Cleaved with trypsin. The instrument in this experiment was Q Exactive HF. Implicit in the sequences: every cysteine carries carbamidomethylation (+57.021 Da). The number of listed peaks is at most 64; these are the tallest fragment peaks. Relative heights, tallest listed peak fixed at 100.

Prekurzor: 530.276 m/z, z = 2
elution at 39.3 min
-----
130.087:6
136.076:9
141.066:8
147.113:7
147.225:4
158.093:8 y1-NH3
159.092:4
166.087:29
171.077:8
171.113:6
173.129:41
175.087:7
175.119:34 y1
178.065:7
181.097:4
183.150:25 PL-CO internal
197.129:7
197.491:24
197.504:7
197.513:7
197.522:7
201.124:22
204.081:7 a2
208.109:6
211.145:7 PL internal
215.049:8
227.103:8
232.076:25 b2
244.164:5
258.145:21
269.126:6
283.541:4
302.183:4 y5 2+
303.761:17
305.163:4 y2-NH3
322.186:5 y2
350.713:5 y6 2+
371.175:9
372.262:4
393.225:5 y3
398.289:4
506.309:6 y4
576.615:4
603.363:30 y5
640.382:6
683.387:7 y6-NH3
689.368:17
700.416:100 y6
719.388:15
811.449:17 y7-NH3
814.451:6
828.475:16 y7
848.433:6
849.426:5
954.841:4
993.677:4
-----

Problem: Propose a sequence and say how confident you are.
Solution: ACQPPLAFR (confident)

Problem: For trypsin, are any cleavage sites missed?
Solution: Zero.